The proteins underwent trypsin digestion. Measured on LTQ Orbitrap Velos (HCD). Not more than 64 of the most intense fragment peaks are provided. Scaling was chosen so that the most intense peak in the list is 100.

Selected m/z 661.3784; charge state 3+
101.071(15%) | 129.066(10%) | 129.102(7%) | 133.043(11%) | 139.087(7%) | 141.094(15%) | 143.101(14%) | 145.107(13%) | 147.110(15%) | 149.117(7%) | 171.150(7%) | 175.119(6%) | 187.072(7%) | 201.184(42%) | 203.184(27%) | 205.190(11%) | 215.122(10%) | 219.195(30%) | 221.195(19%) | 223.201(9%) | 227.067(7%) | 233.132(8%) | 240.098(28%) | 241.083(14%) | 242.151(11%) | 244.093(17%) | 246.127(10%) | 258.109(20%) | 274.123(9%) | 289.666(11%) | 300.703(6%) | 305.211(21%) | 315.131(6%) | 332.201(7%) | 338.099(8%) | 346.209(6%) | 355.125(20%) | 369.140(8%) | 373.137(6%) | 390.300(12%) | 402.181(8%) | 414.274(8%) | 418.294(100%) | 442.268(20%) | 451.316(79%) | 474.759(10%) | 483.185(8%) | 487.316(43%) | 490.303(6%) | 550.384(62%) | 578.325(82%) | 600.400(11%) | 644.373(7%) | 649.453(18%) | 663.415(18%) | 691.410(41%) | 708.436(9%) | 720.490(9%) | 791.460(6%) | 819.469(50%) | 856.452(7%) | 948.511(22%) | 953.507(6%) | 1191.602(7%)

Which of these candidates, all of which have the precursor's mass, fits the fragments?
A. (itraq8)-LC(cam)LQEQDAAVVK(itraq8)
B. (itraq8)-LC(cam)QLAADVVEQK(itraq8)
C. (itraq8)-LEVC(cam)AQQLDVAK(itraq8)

Candidate A, (itraq8)-LC(cam)LQEQDAAVVK(itraq8). Matched ions (b and y): 10 for A, 5 for B and 2 for C.

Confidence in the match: high, 99%
Peak assignments:
451.316,y1 +K(itraq8)
550.384,y2 +V
649.453,y3 +V
720.490,y4 +A
418.294,b1 +(itraq8)-L
578.325,b2 +C(cam)
691.410,b3 +L
819.469,b4 +Q
948.511,b5 +E
1191.602,b7 +QD
390.300,a1
663.415,a3
187.072,internal-DA
240.098,internal-QE-H2O
242.151,internal-LQ
244.093,internal-QD
246.127,internal-C(cam)L-CO
258.109,internal-QE
274.123,internal-C(cam)L
315.131,internal-QDA
355.125,internal-EQD-H2O
373.137,internal-EQD
402.181,internal-C(cam)LQ
101.071,imm. Q
133.043,imm. C(cam)
305.211,tag ion